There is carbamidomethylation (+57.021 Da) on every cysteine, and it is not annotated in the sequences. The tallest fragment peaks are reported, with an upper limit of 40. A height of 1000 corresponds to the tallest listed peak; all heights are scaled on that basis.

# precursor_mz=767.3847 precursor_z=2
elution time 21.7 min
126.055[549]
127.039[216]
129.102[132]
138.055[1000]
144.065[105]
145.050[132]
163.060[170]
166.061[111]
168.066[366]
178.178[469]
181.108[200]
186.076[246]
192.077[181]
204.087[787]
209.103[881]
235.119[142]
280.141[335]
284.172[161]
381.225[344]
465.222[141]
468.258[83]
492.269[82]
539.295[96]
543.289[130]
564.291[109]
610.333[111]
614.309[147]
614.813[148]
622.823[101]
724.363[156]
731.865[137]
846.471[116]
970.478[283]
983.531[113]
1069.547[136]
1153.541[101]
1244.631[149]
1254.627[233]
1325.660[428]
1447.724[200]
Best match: AHAGQVTCVAASPHK (99%)
Calculated mass: 1532.7518 Da
Precursor mass error: +2.0 ppm
Matched intensity: 40%
Protein: Methylosome protein WDR77 (Wdr77, Q99J09)
Protein positions: 165-179
Measured neutral mass: 1532.755 Da
Interpreted peaks: 129.102 = y1-18, 181.108 = a2, 209.103 = b2, 280.141 = b3, 284.172 = y2, 381.225 = y3, 465.222 = b5, 468.258 = y4, 539.295 = y5, 564.291 = b6, 610.333 = y6, 731.865 = y14^2, 970.478 = y9, 1069.547 = y10, 1153.541 = b12, 1254.627 = y12, 1325.660 = y13

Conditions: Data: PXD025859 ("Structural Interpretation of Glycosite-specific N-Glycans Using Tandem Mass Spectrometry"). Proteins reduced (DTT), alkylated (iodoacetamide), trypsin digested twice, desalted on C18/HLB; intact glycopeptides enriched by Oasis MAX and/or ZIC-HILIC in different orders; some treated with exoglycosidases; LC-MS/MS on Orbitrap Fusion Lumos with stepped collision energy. Experimental condition: organism: Mus musculus; material: brain; treatment: hexosaminidase. Cleaved with trypsin. The instrument was Orbitrap Fusion Lumos, and the fragmentation method was HCD.